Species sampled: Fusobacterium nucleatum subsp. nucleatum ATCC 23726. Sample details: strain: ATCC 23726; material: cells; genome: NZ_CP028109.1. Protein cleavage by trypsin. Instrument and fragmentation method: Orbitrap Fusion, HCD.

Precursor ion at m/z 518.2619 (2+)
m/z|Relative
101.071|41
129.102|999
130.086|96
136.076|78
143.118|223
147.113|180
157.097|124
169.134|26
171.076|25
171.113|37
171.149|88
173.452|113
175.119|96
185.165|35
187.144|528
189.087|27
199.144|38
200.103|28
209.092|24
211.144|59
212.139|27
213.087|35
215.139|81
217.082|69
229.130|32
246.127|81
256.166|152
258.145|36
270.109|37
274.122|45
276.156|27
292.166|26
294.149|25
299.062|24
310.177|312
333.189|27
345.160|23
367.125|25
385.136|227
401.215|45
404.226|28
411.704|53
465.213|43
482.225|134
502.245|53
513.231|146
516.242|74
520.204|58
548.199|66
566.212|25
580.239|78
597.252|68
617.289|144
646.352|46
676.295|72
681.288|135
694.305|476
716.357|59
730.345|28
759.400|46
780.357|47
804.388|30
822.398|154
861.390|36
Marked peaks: 129.102 -> a2, 130.086 -> y1-17, 147.113 -> y1, 157.097 -> b2, 256.166 -> b3, 294.149 -> y2, 401.215 -> y4-64, 465.213 -> y4, 516.242 -> y5-64, 580.239 -> y5, 617.289 -> y6-64, 681.288 -> y6, 716.357 -> y7-64, 780.357 -> y7
Shortlist: {"GVVVTN(deam)GNM(ox)K": 0.99}
Modifications: deamidation on N6 and oxidation on M9; Theoretical neutral mass: 1034.5066 Da; Bonds covered: 7 of 9; From protein: Organic solvent tolerance protein OstA (HMPREF0397_0253, D5RAL8); Location: 46-55; Taxon: Fusobacterium nucleatum; Precursor neutral mass: 1034.509 Da; Stretches of unproven order: G1-V2, G7-N8